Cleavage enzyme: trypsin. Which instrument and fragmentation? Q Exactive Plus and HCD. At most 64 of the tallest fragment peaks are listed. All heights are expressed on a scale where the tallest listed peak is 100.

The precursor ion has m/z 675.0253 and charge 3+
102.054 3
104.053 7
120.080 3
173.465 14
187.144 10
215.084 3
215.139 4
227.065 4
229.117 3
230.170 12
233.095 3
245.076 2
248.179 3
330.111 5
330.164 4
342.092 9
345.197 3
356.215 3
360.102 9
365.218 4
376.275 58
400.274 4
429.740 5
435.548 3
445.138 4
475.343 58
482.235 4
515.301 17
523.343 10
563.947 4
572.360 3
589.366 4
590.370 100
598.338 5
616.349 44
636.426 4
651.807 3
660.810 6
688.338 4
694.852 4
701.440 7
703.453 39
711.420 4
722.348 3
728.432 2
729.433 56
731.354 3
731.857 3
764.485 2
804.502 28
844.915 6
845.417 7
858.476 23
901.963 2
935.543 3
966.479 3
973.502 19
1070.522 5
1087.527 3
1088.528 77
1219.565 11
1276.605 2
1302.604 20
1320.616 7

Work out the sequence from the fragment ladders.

The precursor sits at m/z 675.0253 with charge 3+, so the neutral mass is 2022.054 Da.

y series, C-terminal end first, starting from the mass of water plus a proton (19.018):
y1 376.275: +357.257 = K(+229.16)
y2 475.343: +99.068 = V
y3 590.370: +115.027 = D
y4 703.453: +113.083 = L/I
y5 804.502: +101.049 = T
y6 935.543: +131.041 = M
What is left from the last y ion to MH+: 1087.52 = a gap, left open

b series, N-terminal end first, starting from the mass of a proton (1.007):
b2 400.274: +399.267 = maybe A + V, or G + L/I, after taking off the terminal +229.16; order not shown
b3 515.301: +115.027 = D
b4 616.349: +101.048 = T
b5 729.433: +113.084 = L/I
b6 858.476: +129.043 = E
b7 973.502: +115.026 = D
b8 1088.528: +115.026 = D
b9 1219.565: +131.037 = M
b10 1320.616: +101.051 = T

Result: <gap 399.267>DTLEDDMTLDVK(tmt), incomplete where a mass is shown. Read L as L or I.

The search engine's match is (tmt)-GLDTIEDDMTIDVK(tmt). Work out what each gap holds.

(tmt)-GL weighs 399.268, for the gap of 399.267.
Whole peptide: calculated 2022.060 Da, measured 2022.054.

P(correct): 99%
Annotation: 590.37: y3+, 1088.53: b8+, 475.34: y2+, 376.28: y1+, 729.43: b5+, 616.35: b4+, 703.45: y4+, 804.50: y5+, 858.48: b6+, 1302.60: b10-H2O+, 973.50: b7+, 515.30: b3+, 230.17: tag ion, 1219.57: b9+, 187.14: int(TI-CO), 360.10: int(EDD), 342.09: int(EDD-H2O), 1320.62: b10+, 701.44: a5+, 104.05: Imm-M, 1070.52: b8-H2O+, 598.34: b4-H2O+, 215.14: int(TI), 330.16: int(LDT), 711.42: b5-H2O+, 400.27: b2+, 227.07: int(ED-H2O), 935.54: y6+, 215.08: int(MT-H2O), 229.12: int(LD), 572.36: y3-H2O+, 233.10: int(MT), 102.05: Imm-E, 245.08: int(ED)